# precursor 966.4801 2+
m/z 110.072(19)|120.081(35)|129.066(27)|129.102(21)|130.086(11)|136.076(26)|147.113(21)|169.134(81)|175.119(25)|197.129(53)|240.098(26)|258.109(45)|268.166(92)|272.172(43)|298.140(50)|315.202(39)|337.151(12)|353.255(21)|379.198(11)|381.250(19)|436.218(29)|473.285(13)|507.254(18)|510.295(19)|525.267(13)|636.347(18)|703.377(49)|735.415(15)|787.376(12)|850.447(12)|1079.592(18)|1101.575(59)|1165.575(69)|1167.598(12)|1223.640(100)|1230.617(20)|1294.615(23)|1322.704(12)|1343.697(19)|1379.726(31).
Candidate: EQPVAIEPAM(ox)FPTW(kyn)PAK
Estimated confidence: high
Modifications: oxidation on M10 and oxidation to kynurenine on W14; Molecular formula: C89H134N20O26S; Bonds covered: 8 of 16; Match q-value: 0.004; Stretches of unproven order: E1-Q2, P3-A5, P8-M10, P12-W14, P15-A16
Ion assignments:
  120.081 F immonium
  129.102 y1-H2O+
  130.086 y1-NH3+
  147.113 y1+
  240.098 b2-H2O+
  258.109 b2+
  268.166 int PVA
  298.140 int EPA
  315.202 y3+
  337.151 b3-H2O+
  381.250 int PVAI
  436.218 b4-H2O+
  507.254 b5-H2O+
  510.295 int PVAIE
  525.267 b5+
  703.377 y6+
  850.447 y7+
  1101.575 y10-CH4SO+
  1165.575 y10+
  1230.617 y11-CH4SO+
  1294.615 y11+
  1343.697 y12-CH4SO+

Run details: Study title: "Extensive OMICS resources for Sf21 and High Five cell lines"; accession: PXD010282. Organisms in this study: Spodoptera frugiperda and Trichoplusia ni. Experimental condition: strain: Sf21; material: cells; extract: tryptic peptides, high pH reversed-phase prefractionated; method: MaxQuant Andromeda peak list, HCD FTMS. Digestion of the proteins employed trypsin. Fragment m/z values are singly charged equivalents where a charge could be assigned, and as recorded otherwise.